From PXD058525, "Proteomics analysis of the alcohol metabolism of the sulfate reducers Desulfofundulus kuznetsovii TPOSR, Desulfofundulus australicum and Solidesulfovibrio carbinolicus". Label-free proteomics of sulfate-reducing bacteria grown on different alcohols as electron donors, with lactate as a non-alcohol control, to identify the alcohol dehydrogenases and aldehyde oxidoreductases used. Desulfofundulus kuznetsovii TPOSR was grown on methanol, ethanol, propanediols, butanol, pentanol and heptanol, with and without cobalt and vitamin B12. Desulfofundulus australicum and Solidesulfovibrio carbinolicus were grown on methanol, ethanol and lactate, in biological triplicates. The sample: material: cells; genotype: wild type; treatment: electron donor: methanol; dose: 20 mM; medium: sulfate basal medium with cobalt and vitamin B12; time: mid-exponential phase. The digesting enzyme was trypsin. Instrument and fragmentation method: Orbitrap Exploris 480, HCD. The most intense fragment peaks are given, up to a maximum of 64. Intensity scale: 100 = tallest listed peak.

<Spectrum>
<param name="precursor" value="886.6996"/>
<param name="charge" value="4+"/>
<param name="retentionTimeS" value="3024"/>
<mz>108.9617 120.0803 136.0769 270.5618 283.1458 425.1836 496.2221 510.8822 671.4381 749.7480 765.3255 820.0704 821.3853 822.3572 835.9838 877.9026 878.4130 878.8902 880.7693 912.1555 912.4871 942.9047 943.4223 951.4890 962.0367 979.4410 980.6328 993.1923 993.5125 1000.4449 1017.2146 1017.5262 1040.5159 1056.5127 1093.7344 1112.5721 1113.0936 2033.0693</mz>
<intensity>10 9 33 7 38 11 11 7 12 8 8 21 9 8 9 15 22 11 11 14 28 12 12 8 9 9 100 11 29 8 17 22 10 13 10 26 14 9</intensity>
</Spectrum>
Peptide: YFNAAGADPDGQIGEDHDPETHLIPLVIAAALGR, probability 60%
Annotated peaks: 120.0803 -> imm(F), 136.0769 -> imm(Y), 283.1458 -> a2, 425.1836 -> b3, 496.2221 -> b4, 912.1555 -> y26+++, 912.4871 -> y26+++ isotope, 962.0367 -> y18++, 980.6328 -> y10, 1040.5159 -> y31+++, 1112.5721 -> y21++